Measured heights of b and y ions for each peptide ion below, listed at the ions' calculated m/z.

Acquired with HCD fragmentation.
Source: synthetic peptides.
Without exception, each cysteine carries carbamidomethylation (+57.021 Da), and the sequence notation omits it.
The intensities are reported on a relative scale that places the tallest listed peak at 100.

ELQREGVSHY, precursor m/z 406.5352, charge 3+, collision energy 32
    182.081 : 25 (y1)
    203.590 : 1 (y3^2)
    243.134 : 1 (b2)
    253.124 : 2 (y4^2)
    319.140 : 100 (y2)
    357.182 : 6 (b6^2)
    406.172 : 87 (y3)
    424.206 : 63 (y7^2)
    488.236 : 46 (y8^2)
    505.241 : 13 (y4)
    518.762 : 2 (b9^2)
    544.778 : 10 (y9^2)
    562.262 : 24 (y5)
    691.305 : 5 (y6)
    713.358 : 1 (b6)
    847.406 : 1 (y7)
    899.458 : 1 (b8)

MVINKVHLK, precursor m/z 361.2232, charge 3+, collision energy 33
    147.113 : 67 (y1)
    199.132 : 8 (y3^2)
    231.116 : 23 (b2)
    260.197 : 51 (y2)
    312.713 : 5 (y5^2)
    344.200 : 3 (b3)
    369.735 : 34 (y6^2)
    397.256 : 100 (y3)
    426.277 : 26 (y7^2)
    475.811 : 4 (y8^2)
    496.324 : 57 (y4)
    624.419 : 42 (y5)
    738.462 : 97 (y6)
    851.546 : 13 (y7)

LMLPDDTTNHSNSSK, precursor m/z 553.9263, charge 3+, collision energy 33
    147.113 : 4 (y1)
    234.145 : 4 (y2)
    245.132 : 41 (b2)
    321.177 : 3 (y3)
    330.159 : 1 (y6^2)
    358.216 : 2 (b3)
    387.180 : 1 (y7^2)
    437.704 : 1 (y8^2)
    488.228 : 3 (y9^2)
    522.252 : 8 (y5)
    545.742 : 9 (y10^2)
    603.255 : 12 (y11^2)
    651.781 : 100 (y12^2)
    659.311 : 6 (y6)
    708.323 : 24 (y13^2)
    757.333 : 1 (b14^2)
    773.354 : 5 (y7)
    773.844 : 1 (y14^2)
    874.401 : 5 (y8)
    975.449 : 4 (y9)
    1001.461 : 1 (b9)
    1090.476 : 4 (y10)
    1205.503 : 5 (y11)
    1302.556 : 3 (y12)

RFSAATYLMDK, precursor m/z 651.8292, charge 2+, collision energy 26
    147.113 : 55 (y1)
    262.140 : 75 (y2)
    393.180 : 59 (y3)
    399.201 : 5 (b7^2)
    455.743 : 17 (b8^2)
    506.264 : 18 (y4)
    533.283 : 25 (b5)
    634.331 : 45 (b6)
    770.375 : 15 (y6)
    797.394 : 60 (b7)
    910.478 : 100 (b8)
    1041.519 : 69 (b9)
    1156.546 : 80 (b10)

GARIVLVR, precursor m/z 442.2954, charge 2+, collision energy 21
    129.066 : 7 (b2)
    175.119 : 100 (y1)
    274.187 : 5 (y2)
    285.167 : 16 (b3)
    305.705 : 4 (b6^2)
    355.240 : 4 (b7^2)
    378.266 : 5 (y6^2)
    387.271 : 9 (y3)
    398.251 : 4 (b4)
    486.340 : 21 (y4)
    497.319 : 8 (b5)
    599.424 : 30 (y5)
    610.404 : 23 (b6)
    709.472 : 78 (b7)

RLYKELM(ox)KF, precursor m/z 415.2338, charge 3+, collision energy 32
    166.086 : 46 (y1)
    270.192 : 49 (b2)
    281.179 : 2 (b4^2)
    294.181 : 36 (y2)
    345.700 : 35 (b5^2)
    402.242 : 11 (b6^2)
    433.256 : 100 (b3)
    441.217 : 16 (y3)
    475.760 : 3 (b7^2)
    539.807 : 10 (b8^2)
    554.301 : 12 (y4)
    561.351 : 56 (b4)
    683.343 : 8 (y5)
    690.393 : 30 (b5)
    803.477 : 12 (b6)
    811.438 : 3 (y6)

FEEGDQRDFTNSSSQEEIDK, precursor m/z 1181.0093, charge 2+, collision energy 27
    147.113 : 13 (y1)
    262.140 : 35 (y2)
    375.224 : 17 (y3)
    504.266 : 17 (y4)
    633.309 : 11 (y5)
    892.408 : 100 (y15^2)
    977.396 : 22 (b8)
    978.432 : 31 (y17^2)
    993.901 : 12 (b17^2)
    1022.464 : 12 (y9)
    1042.954 : 27 (y18^2)
    1050.443 : 11 (b18^2)
    1107.475 : 12 (y19^2)
    1107.957 : 31 (b19^2)
    1384.623 : 14 (y12)
    1426.587 : 9 (b12)
    1513.619 : 10 (b13)

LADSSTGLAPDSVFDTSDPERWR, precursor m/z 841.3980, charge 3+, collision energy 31
    175.119 : 7 (y1)
    185.128 : 30 (b2)
    300.155 : 30 (b3)
    361.198 : 4 (y2)
    372.201 : 18 (y5^2)
    387.187 : 12 (b4)
    474.219 : 3 (b5)
    517.299 : 6 (y3)
    523.754 : 18 (y8^2)
    632.289 : 7 (b7)
    654.802 : 2 (y10^2)
    704.336 : 2 (y11^2)
    743.395 : 80 (y5)
    745.373 : 5 (b8)
    747.852 : 53 (y12^2)
    805.366 : 6 (y13^2)
    816.410 : 2 (b9)
    853.892 : 100 (y14^2)
    858.422 : 2 (y6)
    889.411 : 79 (y15^2)
    945.953 : 31 (y16^2)
    974.463 : 83 (y17^2)
    1024.987 : 58 (y18^2)
    1046.501 : 18 (y8)
    1068.503 : 32 (y19^2)
    1112.019 : 31 (y20^2)
    1161.528 : 3 (y9)
    1169.533 : 32 (y21^2)
    1205.051 : 8 (y22^2)

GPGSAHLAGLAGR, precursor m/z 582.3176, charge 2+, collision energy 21
    175.119 : 34 (y1)
    232.140 : 22 (y2)
    303.178 : 26 (y3)
    370.172 : 36 (b5)
    397.735 : 33 (y8^2)
    473.283 : 55 (y5)
    476.770 : 30 (y10^2)
    505.281 : 100 (y11^2)
    507.231 : 31 (b6)
    544.320 : 100 (y6)
    553.807 : 58 (y12^2)
    620.315 : 84 (b7)
    657.404 : 91 (y7)
    691.352 : 71 (b8)
    794.463 : 98 (y8)
    865.500 : 45 (y9)
    1009.554 : 27 (y11)